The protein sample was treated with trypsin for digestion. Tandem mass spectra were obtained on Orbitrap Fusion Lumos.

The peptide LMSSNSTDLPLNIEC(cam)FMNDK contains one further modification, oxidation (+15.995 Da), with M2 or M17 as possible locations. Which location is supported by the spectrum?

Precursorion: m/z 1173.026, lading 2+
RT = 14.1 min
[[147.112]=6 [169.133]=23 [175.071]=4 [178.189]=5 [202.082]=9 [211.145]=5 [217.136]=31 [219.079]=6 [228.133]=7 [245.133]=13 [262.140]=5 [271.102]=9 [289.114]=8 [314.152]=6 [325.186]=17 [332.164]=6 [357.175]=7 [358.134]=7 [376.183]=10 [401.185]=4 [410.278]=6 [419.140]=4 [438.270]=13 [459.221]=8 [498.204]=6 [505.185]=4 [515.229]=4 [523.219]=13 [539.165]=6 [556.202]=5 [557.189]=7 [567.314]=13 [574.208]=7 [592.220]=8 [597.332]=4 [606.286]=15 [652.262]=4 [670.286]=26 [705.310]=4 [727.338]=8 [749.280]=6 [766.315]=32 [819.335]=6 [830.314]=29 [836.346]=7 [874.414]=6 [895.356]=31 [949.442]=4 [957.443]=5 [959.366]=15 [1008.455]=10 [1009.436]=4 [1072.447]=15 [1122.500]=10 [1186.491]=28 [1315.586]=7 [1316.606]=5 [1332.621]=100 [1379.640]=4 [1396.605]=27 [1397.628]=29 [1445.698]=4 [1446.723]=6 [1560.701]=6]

Site assignment: M17 (LMSSNSTDLPLNIEC(cam)FM(ox)NDK). Fits M17, not M2: y6 at 830.314, y9 at 1186.491 and y11 at 1396.605.

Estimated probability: 99%
What each peak is: 147.112 y1, 217.136 a2, 245.133 b2, 262.140 y2, 271.102 internal-SSN-H2O, 289.114 internal-SSN, 314.152 b3-H2O, 325.186 internal-PLN, 332.164 b3, 357.175 internal-NIE, 376.183 y3, 401.185 b4-H2O, 438.270 internal-LPLN, 459.221 y4-CH4SO, 515.229 b5-H2O, 523.219 y4, 567.314 internal-PLNIE, 606.286 y5-CH4SO, 670.286 y5, 766.315 y6-CH4SO, 830.314 y6, 836.346 b8, 895.356 y7-CH4SO, 949.442 b9, 959.366 y7, 1072.447 y8, 1186.491 y9, 1332.621 y11-CH4SO, 1396.605 y11